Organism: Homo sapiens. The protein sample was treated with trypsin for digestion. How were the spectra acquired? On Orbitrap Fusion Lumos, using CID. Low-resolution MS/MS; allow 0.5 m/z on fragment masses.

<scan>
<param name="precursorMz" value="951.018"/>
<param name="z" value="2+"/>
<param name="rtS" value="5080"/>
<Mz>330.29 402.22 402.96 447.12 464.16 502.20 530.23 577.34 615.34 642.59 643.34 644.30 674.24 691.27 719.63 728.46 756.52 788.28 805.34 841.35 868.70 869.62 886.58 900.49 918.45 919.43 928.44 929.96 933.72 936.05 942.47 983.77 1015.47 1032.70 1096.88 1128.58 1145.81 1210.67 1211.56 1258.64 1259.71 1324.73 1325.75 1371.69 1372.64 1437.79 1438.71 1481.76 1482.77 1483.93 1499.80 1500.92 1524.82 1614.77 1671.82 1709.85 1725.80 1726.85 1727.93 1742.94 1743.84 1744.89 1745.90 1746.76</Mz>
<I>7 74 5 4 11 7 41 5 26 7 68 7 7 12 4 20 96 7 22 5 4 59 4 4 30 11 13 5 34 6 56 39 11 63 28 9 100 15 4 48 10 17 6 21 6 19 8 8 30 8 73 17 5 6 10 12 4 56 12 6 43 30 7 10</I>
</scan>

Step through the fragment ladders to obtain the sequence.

The precursor sits at m/z 951.018 with charge 2+, so the neutral mass is 1900.021 Da.

Take water plus a proton (19.018) as the start and read the y series from the C-terminus:
y 464.16: +445.14 = a gap of unknown composition
y 577.34: +113.18 = L/I
y 691.27: +113.93 = N
y 805.34: +114.07 = N
y 918.45: +113.11 = L/I
y 1032.70: +114.25 = N
y 1145.81: +113.11 = L/I
y 1258.64: +112.83 = L/I
y 1371.69: +113.05 = L/I
y 1499.80: +128.11 = Q
y 1614.77: +114.97 = D
Subtract the last y ion from the whole peptide (MH+): 286.26 = G with the terminal +229.16

b ions, from the N-terminus, starting at a proton (1.007):
b2 402.22: +401.21 = a mass that would fit A + T, or D + G, after taking off the terminal +229.16
b3 530.23: +128.01 = Q
b4 643.34: +113.11 = L/I
b5 756.52: +113.18 = L/I
b6 869.62: +113.10 = L/I
b 1210.67: +341.05 = a gap of unknown composition
b 1324.73: +114.06 = N
b 1437.79: +113.06 = L/I
b 1524.82: +87.03 = S
b 1726.85: +202.03 = a mass that would fit A + M, or D + S, or T + T
Taking water and the last b ion from MH+ leaves 156.17 = R

These singly charged ions give only part of the sequence: [+229.1629]-GDQLLLNLNNLS<gap 202.03>R. Any L could be I.

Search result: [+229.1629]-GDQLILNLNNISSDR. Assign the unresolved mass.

SD weighs 202.059, for the gap of 202.03.
The peptide's calculated mass is 1900.022 Da.

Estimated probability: 99%
Matched peaks:
464.16: y4
577.34: y5 +I
691.27: y6 +N
805.34: y7 +N
918.45: y8 +L
1032.70: y9 +N
1145.81: y10 +L
1258.64: y11 +I
1371.69: y12 +L
1499.80: y13 +Q
1614.77: y14 +D
402.22: b2 +[+229.1629]-GD
530.23: b3 +Q
643.34: b4 +L
756.52: b5 +I
869.62: b6 +L
1210.67: b9 +NLN
1324.73: b10 +N
1437.79: b11 +I
1524.82: b12 +S
1726.85: b14 +SD
447.12: y4-NH3
674.24: y6-NH3
788.28: y7-NH3
900.49: y8-H2O
1015.47: y9-NH3
1128.58: y10-NH3
1481.76: y13-H2O
1482.77: y13-NH3
1709.85: b14-NH3
502.20: a3
615.34: a4
728.46: a5
942.47: prec-H2O^2
644.30: b4 isotope
919.43: y8 isotope
1211.56: b9 isotope
1259.71: y11 isotope
1325.75: b10 isotope
1372.64: y12 isotope
1438.71: b11 isotope
1483.93: y13-NH3 isotope
1500.92: y13 isotope
1727.93: b14 isotope